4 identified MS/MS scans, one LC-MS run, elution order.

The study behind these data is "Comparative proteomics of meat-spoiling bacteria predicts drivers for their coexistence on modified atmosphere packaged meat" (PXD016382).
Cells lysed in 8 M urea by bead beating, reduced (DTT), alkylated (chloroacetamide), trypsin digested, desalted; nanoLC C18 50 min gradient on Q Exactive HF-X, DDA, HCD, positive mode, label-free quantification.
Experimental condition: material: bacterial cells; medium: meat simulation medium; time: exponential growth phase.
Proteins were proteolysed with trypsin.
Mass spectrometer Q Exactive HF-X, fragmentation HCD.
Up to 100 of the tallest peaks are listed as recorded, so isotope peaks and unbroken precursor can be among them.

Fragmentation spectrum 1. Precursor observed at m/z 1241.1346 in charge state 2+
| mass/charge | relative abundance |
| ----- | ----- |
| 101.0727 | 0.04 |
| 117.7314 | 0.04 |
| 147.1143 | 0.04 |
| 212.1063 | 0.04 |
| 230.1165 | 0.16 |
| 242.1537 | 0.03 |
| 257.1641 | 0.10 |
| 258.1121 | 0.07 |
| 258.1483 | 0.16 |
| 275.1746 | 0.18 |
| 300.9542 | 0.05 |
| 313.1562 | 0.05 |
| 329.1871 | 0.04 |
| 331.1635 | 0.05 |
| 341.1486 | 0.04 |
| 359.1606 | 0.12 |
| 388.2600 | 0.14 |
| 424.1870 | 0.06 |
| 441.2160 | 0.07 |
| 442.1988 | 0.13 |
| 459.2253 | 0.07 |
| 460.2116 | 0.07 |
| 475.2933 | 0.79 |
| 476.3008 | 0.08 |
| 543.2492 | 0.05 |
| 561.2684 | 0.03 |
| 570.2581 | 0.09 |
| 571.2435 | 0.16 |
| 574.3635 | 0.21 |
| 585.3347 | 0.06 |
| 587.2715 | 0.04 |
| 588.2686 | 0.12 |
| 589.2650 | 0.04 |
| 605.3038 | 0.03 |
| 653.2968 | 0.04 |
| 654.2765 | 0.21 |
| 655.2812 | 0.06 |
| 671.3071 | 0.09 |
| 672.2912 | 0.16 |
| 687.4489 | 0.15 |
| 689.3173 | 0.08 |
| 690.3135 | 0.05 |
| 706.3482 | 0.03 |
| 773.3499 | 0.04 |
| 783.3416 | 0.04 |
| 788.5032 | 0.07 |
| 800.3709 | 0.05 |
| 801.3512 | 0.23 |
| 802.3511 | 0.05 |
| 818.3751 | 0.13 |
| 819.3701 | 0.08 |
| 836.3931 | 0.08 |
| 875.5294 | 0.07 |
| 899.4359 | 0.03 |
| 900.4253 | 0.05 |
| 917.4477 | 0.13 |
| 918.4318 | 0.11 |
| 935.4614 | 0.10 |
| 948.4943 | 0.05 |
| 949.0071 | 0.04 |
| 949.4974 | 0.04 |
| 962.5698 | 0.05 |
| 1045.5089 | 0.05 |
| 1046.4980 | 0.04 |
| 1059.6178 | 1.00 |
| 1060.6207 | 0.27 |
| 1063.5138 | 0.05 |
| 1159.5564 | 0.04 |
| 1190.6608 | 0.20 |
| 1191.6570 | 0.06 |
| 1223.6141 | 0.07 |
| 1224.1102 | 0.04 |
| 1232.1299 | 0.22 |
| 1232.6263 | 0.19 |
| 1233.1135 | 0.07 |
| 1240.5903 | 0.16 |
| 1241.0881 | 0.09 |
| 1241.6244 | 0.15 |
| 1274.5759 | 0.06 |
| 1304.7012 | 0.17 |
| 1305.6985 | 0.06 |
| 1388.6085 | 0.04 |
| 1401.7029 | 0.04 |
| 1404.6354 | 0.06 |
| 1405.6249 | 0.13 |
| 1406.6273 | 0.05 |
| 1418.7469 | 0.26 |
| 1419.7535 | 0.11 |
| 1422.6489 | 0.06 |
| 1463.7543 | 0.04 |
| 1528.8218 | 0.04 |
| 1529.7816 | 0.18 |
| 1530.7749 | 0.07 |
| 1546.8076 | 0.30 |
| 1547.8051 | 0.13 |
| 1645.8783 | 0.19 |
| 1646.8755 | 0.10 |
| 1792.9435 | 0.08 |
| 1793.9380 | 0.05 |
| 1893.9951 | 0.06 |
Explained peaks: 147.11 is y_1 +K, 275.17 is y_2 +Q, 388.26 is y_3 +I, 475.29 is y_4 +S, 574.36 is y_5 +V, 687.45 is y_6 +L, 788.50 is y_7 +T, 875.53 is y_8 +S, 962.57 is y_9 +S, 1059.62 is y_10 +P, 1190.66 is y_11 +M, 1304.70 is y_12 +N, 1418.75 is y_13 +N, 1546.81 is y_14 +Q, 1645.88 is y_15 +V, 1792.94 is y_16 +F, 1894.00 is y_17 +T, 230.12 is b_2 +QT, 331.16 is b_3 +T, 459.23 is b_4 +Q, 588.27 is b_5 +E, 689.32 is b_6 +T, 836.39 is b_7 +F, 935.46 is b_8 +V, 1063.51 is b_9 +Q, 1422.65 is b_12 +NNM, 257.16 is y_2-H2O, 258.15 is y_2-NH3, 1529.78 is y_14-NH3, 212.11 is b_2-H2O, 313.16 is b_3-H2O, 441.22 is b_4-H2O, 442.20 is b_4-NH3, 570.26 is b_5-H2O, 571.24 is b_5-NH3, 671.31 is b_6-H2O, 672.29 is b_6-NH3, 818.38 is b_7-H2O, 917.45 is b_8-H2O, 918.43 is b_8-NH3, 1045.51 is b_9-H2O, 1046.50 is b_9-NH3, 1159.56 is b_10-H2O, 1274.58 is b_11-NH3, 1404.64 is b_12-H2O, 1405.62 is b_12-NH3, 101.07 is a_1, 1232.13 is precursor-H2O++, 242.15 is int. IQ, 258.11 is int. QE, 329.19 is int. SIQ, 341.15 is int. TQE-H2O, 359.16 is int. TQE, 460.21 is int. TTQE, 585.33 is int. PSSTLV, 476.30 is y_4 iso1, 1060.62 is y_10 iso1, 1191.66 is y_11 iso1, 1232.63 is precursor-H2O++ iso1, 1305.70 is y_12 iso1, 1406.63 is b_12-NH3 iso1, 1419.75 is y_13 iso1, 1530.77 is y_14-NH3 iso1, 1547.81 is y_14 iso1, 1646.88 is y_15 iso1, 1793.94 is y_16 iso1
Candidates, best first: {"QTTQETFVQNNMPSSTLVSIQK": "almost certain, 99%"}
PTMs: none; Formula: C105H173N29O38S

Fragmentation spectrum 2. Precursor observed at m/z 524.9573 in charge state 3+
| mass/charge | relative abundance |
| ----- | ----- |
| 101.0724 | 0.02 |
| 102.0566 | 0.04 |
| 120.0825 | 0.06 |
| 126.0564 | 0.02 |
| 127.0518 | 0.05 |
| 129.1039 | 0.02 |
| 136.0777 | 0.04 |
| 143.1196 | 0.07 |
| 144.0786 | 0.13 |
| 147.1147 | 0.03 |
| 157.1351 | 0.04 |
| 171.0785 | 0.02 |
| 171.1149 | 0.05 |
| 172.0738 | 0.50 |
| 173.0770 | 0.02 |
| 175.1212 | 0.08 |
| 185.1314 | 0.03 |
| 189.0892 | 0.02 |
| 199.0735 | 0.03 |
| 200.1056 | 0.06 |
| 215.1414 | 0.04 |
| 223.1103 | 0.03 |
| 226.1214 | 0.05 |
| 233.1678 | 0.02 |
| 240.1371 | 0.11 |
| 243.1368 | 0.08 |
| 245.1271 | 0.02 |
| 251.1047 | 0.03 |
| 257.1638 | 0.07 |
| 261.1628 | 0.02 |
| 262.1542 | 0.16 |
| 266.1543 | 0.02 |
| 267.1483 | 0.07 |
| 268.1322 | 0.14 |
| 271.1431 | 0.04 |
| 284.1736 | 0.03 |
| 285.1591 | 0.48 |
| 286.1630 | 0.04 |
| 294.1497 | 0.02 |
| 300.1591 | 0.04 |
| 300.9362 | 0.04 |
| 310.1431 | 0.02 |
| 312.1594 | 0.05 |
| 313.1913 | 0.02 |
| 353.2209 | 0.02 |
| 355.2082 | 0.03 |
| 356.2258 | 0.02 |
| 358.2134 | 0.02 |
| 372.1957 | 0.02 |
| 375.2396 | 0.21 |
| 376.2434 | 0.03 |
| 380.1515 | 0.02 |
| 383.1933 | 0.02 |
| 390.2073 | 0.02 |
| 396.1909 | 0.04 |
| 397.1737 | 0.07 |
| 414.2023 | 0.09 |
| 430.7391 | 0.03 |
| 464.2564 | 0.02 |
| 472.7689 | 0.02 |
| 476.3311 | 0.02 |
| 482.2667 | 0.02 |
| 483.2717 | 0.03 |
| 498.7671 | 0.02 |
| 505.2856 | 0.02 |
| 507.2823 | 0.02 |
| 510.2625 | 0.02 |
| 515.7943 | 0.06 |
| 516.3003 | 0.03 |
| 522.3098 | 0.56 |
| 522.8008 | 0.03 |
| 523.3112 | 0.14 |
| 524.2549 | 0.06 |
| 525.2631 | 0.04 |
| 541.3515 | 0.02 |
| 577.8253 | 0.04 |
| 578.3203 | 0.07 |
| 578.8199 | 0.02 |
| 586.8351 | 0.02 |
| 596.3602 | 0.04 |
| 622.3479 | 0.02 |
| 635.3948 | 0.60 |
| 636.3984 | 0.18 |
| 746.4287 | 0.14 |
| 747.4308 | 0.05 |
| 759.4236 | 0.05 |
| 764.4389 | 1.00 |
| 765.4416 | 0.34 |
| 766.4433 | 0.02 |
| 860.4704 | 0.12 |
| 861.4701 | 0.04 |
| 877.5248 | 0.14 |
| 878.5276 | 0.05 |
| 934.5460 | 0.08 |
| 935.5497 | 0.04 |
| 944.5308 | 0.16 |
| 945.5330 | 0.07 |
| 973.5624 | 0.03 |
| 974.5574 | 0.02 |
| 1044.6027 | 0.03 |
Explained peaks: 147.11 is y_1 +K, 284.17 is y_2 +H, 355.21 is y_3 +A, 483.27 is y_4 +Q, 596.36 is y_5 +L, 759.42 is y_6 +Y, 860.47 is y_7 +T, 430.74 is y_7++, 973.56 is y_8 +I, 1044.60 is y_9 +A, 522.80 is y_9++, 586.84 is y_10++ +Q, 622.35 is y_11++ +A, 129.10 is y_1-H2O, 267.15 is y_2-NH3, 577.83 is y_10-H2O++, 578.32 is y_10-NH3++, 199.07 is b_2-H2O, 312.16 is b_3-H2O, 383.19 is b_4-H2O, 102.06 is a_1, 189.09 is a_2, 101.07 is Q immonium, 136.08 is Y immonium, 578.82 is y_10-NH3++ iso1, 861.47 is y_7 iso1, 974.56 is y_8 iso1
Candidates, best first: {"ESLAQAITYLQAHK": "highly likely, 90%"}
PTMs: none; Formula: C70H113N19O22
Probably mixed in: NGLELFISR (2+, m/z 524.80): 172.07 is b_2, 175.12 is y_1, 262.15 is y_2, 285.16 is b_3, 375.24 is y_3, 414.20 is b_4, 522.31 is y_4, 635.39 is y_5, 764.44 is y_6, 877.52 is y_7, 934.55 is y_8

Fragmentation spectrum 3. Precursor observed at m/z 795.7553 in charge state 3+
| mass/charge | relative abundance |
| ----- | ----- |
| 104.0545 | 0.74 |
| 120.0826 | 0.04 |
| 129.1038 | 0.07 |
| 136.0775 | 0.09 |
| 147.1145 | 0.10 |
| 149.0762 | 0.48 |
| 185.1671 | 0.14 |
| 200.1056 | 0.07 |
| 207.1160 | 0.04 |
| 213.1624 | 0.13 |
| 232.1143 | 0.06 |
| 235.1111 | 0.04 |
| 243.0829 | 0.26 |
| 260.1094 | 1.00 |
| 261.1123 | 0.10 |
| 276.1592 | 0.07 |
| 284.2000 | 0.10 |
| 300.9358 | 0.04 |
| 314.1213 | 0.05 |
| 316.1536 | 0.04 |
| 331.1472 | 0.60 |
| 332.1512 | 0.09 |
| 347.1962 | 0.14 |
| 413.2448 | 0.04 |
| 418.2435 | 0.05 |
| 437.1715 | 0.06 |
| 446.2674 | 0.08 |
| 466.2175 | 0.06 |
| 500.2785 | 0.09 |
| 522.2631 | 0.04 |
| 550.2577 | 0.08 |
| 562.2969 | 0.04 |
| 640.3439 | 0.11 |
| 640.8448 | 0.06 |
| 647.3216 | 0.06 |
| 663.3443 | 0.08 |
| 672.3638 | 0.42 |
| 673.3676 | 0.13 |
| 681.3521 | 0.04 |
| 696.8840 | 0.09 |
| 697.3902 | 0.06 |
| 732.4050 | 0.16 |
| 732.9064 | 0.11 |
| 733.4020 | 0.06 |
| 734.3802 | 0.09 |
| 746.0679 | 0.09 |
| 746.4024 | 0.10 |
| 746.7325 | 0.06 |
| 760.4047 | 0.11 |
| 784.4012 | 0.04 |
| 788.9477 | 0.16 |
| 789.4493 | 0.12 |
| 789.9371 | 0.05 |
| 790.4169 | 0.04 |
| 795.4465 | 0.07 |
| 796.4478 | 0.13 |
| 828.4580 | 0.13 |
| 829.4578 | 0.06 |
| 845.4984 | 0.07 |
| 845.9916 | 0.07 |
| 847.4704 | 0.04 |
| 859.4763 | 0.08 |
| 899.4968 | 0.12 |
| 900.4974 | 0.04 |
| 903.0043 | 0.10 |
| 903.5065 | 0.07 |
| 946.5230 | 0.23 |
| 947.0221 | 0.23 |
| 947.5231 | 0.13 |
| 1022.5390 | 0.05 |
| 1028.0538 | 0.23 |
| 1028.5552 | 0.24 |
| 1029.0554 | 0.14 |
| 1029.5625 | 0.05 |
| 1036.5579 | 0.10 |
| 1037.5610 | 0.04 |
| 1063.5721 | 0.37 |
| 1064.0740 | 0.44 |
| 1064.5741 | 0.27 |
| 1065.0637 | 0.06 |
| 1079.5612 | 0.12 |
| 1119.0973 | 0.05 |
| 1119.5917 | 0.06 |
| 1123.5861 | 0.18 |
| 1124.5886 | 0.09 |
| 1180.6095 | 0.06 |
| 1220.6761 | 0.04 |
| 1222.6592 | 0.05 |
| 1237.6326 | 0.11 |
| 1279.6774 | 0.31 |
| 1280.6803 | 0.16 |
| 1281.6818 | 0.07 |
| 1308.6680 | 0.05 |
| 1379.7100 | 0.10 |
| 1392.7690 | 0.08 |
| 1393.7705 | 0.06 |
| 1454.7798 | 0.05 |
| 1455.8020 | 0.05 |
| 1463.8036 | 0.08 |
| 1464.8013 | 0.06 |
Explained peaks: 147.11 is y_1 +K, 276.16 is y_2 +E, 347.20 is y_3 +A, 446.27 is y_4 +V, 672.36 is y_6 +PE, 828.46 is y_8 +GV, 899.50 is y_9 +A, 1036.56 is y_10 +H, 1123.59 is y_11 +S, 562.30 is y_11++, 1222.66 is y_12 +V, 1279.68 is y_13 +G, 640.34 is y_13++, 1392.77 is y_14 +I, 696.88 is y_14++, 1463.80 is y_15 +A, 732.41 is y_15++, 788.95 is y_16++ +L, 845.50 is y_17++ +I, 903.00 is y_18++ +D, 946.52 is y_19++ +S, 1028.05 is y_20++ +Y, 1063.57 is y_21++ +A, 260.11 is b_2 +MQ, 331.15 is b_3 +A, 129.10 is y_1-H2O, 1119.10 is y_22-NH3++, 243.08 is b_2-NH3, 314.12 is b_3-NH3, 232.11 is a_2, 200.11 is int. QA, 207.12 is int. AY-CO, 235.11 is int. AY, 316.15 is int. SDI, 413.24 is int. DILA, 437.17 is int. AYSD, 104.05 is M immonium, 136.08 is Y immonium, 261.11 is b_2 iso1, 332.15 is b_3 iso1, 640.84 is y_13++ iso1, 673.37 is y_6 iso1, 697.39 is y_14++ iso1, 732.91 is y_15++ iso1, 789.45 is y_16++ iso1, 829.46 is y_8 iso1, 900.50 is y_9 iso1, 903.51 is y_18++ iso1, 947.02 is y_19++ iso1, 947.52 is y_19++ iso2, 1028.56 is y_20++ iso1, 1029.06 is y_20++ iso2, 1029.56 is y_20++ iso3, 1037.56 is y_10 iso1, 1064.07 is y_21++ iso1, 1064.57 is y_21++ iso2, 1119.59 is y_22-NH3++ iso1, 1124.59 is y_11 iso1, 1280.68 is y_13 iso1, 1281.68 is y_13 iso2, 1393.77 is y_14 iso1, 1464.80 is y_15 iso1
Candidates, best first: {"MQAYSDILAIGVSHAGVPEVAEK": "almost certain, 99%"}
PTMs: none; Formula: C105H169N27O34S
Probably mixed in: IVAAGTGYVLNDGSVR (2+, m/z 796.44): 213.16 is b_2, 284.20 is b_3, 418.24 is y_4, 647.32 is y_6, 733.40 is b_8, 760.40 is y_7, 859.48 is y_8, 1022.54 is y_9, 1079.56 is y_10, 1180.61 is y_11, 1237.63 is y_12, 1308.67 is y_13, 1379.71 is y_14

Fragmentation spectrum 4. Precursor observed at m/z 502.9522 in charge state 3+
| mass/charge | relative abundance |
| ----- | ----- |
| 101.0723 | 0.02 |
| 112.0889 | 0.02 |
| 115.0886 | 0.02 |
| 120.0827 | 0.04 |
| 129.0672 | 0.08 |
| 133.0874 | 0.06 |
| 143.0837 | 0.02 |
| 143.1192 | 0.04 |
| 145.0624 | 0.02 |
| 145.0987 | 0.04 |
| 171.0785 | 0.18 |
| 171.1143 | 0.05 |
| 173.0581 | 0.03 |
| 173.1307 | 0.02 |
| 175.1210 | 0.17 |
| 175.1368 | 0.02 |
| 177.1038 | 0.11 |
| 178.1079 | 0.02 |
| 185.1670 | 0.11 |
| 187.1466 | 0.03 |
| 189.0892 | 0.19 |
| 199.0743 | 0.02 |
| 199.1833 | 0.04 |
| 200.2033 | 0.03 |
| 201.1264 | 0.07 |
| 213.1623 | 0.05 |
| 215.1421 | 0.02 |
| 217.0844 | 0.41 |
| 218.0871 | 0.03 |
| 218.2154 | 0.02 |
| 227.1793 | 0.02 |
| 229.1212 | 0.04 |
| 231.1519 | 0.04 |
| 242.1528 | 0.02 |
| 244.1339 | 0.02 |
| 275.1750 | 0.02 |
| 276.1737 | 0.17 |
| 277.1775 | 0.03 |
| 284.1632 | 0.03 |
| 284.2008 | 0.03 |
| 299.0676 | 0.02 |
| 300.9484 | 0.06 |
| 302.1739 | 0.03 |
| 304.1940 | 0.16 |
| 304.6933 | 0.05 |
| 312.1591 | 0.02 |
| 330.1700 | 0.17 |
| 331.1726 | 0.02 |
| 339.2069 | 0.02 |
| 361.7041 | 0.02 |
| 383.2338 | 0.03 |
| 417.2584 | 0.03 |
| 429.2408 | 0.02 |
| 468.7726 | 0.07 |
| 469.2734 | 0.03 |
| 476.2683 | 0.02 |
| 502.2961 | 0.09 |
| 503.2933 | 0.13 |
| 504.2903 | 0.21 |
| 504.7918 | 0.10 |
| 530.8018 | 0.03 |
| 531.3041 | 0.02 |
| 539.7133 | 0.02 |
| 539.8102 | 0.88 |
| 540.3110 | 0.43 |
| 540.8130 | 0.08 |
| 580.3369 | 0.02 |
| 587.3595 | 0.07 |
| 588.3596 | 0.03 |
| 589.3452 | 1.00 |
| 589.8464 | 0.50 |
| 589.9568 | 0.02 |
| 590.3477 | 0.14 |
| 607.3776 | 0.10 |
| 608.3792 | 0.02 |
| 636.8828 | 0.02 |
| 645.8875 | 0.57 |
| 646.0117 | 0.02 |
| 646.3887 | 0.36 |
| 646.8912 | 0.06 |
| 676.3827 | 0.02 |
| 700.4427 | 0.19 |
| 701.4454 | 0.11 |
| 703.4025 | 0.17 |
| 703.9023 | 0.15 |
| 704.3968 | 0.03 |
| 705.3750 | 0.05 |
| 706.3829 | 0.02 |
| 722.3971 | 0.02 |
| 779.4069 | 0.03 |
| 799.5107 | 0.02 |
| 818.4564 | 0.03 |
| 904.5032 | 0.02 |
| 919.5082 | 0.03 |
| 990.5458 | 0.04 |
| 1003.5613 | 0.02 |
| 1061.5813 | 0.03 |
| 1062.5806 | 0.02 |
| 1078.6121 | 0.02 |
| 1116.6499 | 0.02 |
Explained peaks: 175.12 is y_1 +R, 607.38 is y_4 +YLR, 304.19 is y_4++, 722.40 is y_5 +D, 361.70 is y_5++, 468.77 is y_7++ +TL, 1078.61 is y_9 +AA, 539.81 is y_9++, 589.35 is y_10++ +V, 645.89 is y_11++ +I, 703.40 is y_12++ +D, 469.27 is y_12+++, 217.08 is b_2 +TD, 330.17 is b_3 +I, 429.24 is b_4 +V, 705.38 is y_5-NH3, 818.46 is y_6-NH3, 919.51 is y_7-NH3, 990.55 is y_8-NH3, 1061.58 is y_9-NH3, 530.80 is y_9-H2O++, 580.34 is y_10-H2O++, 636.88 is y_11-H2O++, 199.07 is b_2-H2O, 312.16 is b_3-H2O, 189.09 is a_2, 302.17 is a_3, 115.09 is int. AA-CO, 143.08 is int. AA, 143.12 is int. VA-CO, 171.11 is int. VA, 185.17 is int. IV-CO, 187.15 is int. TL-CO, 201.13 is int. DI-CO, 213.16 is int. IV, 215.14 is int. TL, 229.12 is int. DI, 242.15 is int. VAA, 244.13 is int. AAT, 284.20 is int. IVA, 112.09 is R-NH3 immonium, 218.09 is b_2 iso1, 304.69 is y_4++ iso1, 331.17 is b_3 iso1, 531.30 is y_9-H2O++ iso1, 540.31 is y_9++ iso1, 540.81 is y_9++ iso2, 589.85 is y_10++ iso1, 590.35 is y_10++ iso2, 608.38 is y_4 iso1, 646.39 is y_11++ iso1, 646.89 is y_11++ iso2, 703.90 is y_12++ iso1, 706.38 is y_5-NH3 iso1, 1062.58 is y_9-NH3 iso1
Candidates, best first: {"TDIVAATLDYLRR": "almost certain, 99%"}
PTMs: none; Formula: C66H111N19O21